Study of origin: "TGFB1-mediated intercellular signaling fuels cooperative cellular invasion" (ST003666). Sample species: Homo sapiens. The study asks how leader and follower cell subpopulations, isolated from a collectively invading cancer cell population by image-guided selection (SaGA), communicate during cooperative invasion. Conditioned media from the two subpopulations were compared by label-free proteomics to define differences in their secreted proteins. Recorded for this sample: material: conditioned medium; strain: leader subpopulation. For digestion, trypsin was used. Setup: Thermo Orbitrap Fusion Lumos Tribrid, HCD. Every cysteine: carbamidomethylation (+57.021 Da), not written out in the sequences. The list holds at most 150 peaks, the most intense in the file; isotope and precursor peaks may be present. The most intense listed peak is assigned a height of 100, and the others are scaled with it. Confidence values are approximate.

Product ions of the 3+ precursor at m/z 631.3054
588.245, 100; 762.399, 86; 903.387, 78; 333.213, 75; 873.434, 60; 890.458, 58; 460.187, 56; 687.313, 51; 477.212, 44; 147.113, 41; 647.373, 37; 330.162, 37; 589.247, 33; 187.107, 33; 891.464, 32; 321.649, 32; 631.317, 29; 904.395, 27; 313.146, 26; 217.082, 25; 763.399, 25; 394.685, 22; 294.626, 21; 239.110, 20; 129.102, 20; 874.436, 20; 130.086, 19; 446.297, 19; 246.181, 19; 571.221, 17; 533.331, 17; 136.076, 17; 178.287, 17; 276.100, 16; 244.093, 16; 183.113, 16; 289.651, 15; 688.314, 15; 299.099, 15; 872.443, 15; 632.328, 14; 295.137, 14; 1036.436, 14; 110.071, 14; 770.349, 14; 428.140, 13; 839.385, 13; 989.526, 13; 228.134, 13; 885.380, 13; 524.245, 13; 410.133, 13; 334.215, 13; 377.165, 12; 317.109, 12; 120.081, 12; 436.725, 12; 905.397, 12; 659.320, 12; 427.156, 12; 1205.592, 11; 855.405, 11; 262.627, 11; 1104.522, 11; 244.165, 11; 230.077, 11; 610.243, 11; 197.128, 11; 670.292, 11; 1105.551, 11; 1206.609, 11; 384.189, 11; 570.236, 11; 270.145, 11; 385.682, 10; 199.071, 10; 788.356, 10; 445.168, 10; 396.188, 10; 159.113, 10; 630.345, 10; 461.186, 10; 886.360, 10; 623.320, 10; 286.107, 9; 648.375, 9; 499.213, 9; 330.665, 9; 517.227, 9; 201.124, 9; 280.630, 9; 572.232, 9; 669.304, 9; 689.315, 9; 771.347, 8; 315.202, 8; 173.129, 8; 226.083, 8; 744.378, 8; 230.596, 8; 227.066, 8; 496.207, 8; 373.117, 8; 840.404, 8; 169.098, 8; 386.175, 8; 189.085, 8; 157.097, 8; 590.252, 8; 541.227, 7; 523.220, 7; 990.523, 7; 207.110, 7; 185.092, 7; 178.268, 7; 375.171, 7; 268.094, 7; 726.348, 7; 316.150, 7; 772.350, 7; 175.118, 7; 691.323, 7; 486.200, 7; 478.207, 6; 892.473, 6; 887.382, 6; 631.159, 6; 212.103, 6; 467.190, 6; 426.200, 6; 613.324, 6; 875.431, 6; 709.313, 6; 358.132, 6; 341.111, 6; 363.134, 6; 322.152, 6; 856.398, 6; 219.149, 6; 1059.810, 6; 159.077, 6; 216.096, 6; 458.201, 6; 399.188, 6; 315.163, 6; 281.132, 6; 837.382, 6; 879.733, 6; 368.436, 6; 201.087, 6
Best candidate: PSQM[Oxidation]QVTDVQDNSISVK [high]
Mods: oxidation on M4 | Intensity explained: 63% | Source protein: Fibronectin (FN1, P02751) | Location: 1636-1652 | Taxon: Homo sapiens
Peak labels: y1-H2O 129.102 | y1-NH3 130.086 | y1 147.113 | a2 157.097 | int(SV-CO) 159.113 | int(SV-H2O) 169.098 | int(VT-CO) 173.129 | int(VT-H2O) 183.113 | b2 185.092 | int(SV) 187.107 | int(TD-CO) 189.085 | int(TD-H2O) 199.071 | int(VT) 201.124 | int(SQ) 216.096 | int(TD) 217.082 | int(QV) 228.134 | int(DN) 230.077 | int(QD) 244.093 | y2 246.181 | int(QM[Oxidation]) 276.100 | b3-H2O 295.137 | int(DNS-H2O) 299.099 | y3-H2O 315.202 | int(VTD) 316.150 | int(DNS) 317.109 | y3 333.213 | y3 13C 334.215 | int(SQM[Oxidation]) 363.134 | int(M[Oxidation]QV) 375.171 | b4-CH4SO 396.188 | y8-H2O²⁺ 436.725 | int(QDNS) 445.168 | y4 446.297 | b4 460.187 | b4 13C 461.186 | b5-CH4SO 524.245 | y5 533.331 | b5-H2O 570.236 | b5-NH3 571.221 | b5 588.245 | b5 13C 589.247 | b5 13C2 590.252 | y6 647.373 | y6 13C 648.375 | a6 659.320 | b6-H2O 669.304 | b6-NH3 670.292 | b6 687.313 | b6 13C 688.314 | b6 13C2 689.315 | y7 762.399 | y7 13C 763.399 | b7-H2O 770.349 | b7-H2O 13C 771.347 | b7-H2O 13C2 772.350 | b7 788.356 | b8-CH4SO 839.385 | y8-H2O 872.443 | y8-NH3 873.434 | y8-NH3 13C 874.436 | b8-H2O 885.380 | b8-NH3 886.360 | y8 890.458 | y8 13C 891.464 | y8 13C2 892.473 | b8 903.387 | b8 13C 904.395 | b8 13C2 905.397 | y9 989.526 | y9 13C 990.523 | y11 1205.592